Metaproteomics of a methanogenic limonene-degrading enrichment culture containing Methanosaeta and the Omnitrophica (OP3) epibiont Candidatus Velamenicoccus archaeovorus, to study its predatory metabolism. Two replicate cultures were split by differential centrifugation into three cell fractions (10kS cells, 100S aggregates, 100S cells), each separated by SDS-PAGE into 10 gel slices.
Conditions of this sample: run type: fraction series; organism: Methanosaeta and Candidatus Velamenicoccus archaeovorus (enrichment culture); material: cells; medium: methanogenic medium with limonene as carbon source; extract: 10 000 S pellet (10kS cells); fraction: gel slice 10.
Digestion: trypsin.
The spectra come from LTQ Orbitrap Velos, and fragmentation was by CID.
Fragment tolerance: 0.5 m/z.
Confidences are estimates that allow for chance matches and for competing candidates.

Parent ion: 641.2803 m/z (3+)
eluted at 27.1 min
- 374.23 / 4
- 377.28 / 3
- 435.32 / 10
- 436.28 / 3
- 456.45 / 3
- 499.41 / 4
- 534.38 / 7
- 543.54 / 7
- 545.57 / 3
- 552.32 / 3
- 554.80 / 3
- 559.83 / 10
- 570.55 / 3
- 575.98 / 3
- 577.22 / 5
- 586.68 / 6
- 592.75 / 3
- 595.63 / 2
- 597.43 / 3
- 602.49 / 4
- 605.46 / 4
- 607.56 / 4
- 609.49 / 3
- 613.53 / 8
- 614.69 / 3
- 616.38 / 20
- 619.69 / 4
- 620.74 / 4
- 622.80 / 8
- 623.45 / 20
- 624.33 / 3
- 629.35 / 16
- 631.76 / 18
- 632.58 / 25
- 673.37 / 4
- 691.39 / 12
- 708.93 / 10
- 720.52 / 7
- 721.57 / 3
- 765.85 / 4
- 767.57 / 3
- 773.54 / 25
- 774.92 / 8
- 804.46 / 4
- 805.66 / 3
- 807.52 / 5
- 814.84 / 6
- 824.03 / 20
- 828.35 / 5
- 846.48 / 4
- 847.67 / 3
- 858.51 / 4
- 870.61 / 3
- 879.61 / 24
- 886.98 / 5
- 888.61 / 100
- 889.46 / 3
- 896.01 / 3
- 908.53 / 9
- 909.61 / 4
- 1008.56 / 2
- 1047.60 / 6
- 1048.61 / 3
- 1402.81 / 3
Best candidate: MGGGAPKEDAGM(ox)IGQETEQ 98%
Formula: C76H124N22O32S2; Calculated mass: 1920.8193 Da; Intensity explained: 48%; Cleavages seen: 9 of 18; Measured neutral mass: 1920.819 Da; Residues whose order the peaks leave open: G2-A5, P6-A10, G11-M12, G14-Q15
Assignments:
- 888.61: b18 2+
- 773.54: b16 2+
- 879.61: b18-H2O 2+
- 616.38: b13 2+
- 824.03: b17 2+
- 691.39: y6
- 708.93: b15 2+
- 559.83: b12 2+
- 774.92: y14 2+
- 804.46: y7
- 673.37: y6-H2O
- 374.23: b5
- 896.01: y18 2+
- 377.28: y3
- 1008.56: y9